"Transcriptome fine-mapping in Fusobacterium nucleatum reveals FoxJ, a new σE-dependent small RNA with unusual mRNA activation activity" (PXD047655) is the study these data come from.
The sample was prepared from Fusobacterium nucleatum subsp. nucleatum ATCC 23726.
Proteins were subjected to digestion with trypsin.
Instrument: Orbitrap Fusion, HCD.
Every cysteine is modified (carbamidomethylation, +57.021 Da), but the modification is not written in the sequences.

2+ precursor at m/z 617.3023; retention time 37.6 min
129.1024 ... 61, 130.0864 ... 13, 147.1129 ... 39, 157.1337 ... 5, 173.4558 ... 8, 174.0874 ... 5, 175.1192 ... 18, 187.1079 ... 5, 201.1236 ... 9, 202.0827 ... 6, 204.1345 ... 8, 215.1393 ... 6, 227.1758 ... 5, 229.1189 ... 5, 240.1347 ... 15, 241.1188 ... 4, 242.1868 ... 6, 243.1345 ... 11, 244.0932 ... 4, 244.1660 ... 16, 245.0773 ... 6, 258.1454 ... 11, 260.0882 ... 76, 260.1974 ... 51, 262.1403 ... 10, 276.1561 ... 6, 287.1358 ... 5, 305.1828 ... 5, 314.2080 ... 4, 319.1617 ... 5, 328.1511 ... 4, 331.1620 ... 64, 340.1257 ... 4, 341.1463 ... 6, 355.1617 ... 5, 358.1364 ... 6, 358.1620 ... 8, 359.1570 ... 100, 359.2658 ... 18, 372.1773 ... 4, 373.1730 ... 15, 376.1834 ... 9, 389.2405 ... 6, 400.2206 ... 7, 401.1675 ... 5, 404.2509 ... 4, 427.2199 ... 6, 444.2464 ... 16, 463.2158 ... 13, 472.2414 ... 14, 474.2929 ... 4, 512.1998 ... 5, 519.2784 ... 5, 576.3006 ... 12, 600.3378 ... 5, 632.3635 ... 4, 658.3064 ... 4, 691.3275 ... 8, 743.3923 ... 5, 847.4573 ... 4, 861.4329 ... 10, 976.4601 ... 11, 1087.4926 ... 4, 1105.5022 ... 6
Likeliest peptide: KEN[+0.9840]GIDLSNDK
Chance of being right: 0.99
Could also be: none
Modifications: deamidation on N3
Matched intensity: 43%
Precursor neutral mass: 1232.590 Da
Stretches of unproven order: G4-I5
Fragment assignments: 129.1024: y1-H2O, 130.0864: y1-NH3, 147.1129: y1, 240.1347: b2-H2O, 241.1188: b2-NH3, 258.1454: b2, 262.1403: y2, 355.1617: b3-H2O, 359.1570: y3-NH3, 373.1730: b3, 376.1834: y3, 401.1675: int N[+0.9840]GID, 463.2158: y4, 576.3006: y5, 658.3064: b6, 691.3275: y6, 861.4329: y8, 976.4601: y9, 1087.4926: b10, 1105.5022: y10